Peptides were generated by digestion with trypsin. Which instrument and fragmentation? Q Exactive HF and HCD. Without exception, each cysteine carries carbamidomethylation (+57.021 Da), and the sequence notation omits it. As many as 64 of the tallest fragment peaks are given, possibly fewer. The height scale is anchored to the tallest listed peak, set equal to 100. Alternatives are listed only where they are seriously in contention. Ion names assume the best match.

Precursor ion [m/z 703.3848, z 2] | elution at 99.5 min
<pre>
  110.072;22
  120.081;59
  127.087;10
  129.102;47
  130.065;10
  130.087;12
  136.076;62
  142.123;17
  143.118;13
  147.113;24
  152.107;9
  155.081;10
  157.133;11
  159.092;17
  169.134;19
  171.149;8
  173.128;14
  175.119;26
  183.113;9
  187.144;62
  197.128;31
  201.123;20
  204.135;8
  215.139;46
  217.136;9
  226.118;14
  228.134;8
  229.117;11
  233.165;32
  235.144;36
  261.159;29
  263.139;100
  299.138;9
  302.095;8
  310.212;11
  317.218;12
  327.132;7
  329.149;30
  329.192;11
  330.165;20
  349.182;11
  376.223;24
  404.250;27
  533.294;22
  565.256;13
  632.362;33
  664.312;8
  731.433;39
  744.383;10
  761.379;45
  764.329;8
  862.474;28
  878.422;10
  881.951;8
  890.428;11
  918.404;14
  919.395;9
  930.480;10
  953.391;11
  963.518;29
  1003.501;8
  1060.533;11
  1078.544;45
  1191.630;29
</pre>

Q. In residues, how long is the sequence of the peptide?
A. 13 residues.

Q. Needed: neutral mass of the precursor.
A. First m/z − 1.00728, then × 2: 1404.755 Da.

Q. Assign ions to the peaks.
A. y1 +K (147.113), y3 +GL (317.218), y4 +S (404.250), y5 +E (533.294), y6 +V (632.362), y7 +V (731.433), y8 +M (862.474), y9 +T (963.518), y10 +D (1078.544), y11 +L (1191.630), b2 +LT (215.139), y1-H2O (129.102), y1-NH3 (130.087), y10-H2O (1060.533), b2-H2O (197.128), b3-H2O (310.212), a2 (187.144), internal TLD (330.165)

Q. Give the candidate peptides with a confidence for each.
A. LTLDTMVVESGLK - almost certain, 99%

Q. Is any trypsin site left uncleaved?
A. The peptide contains none.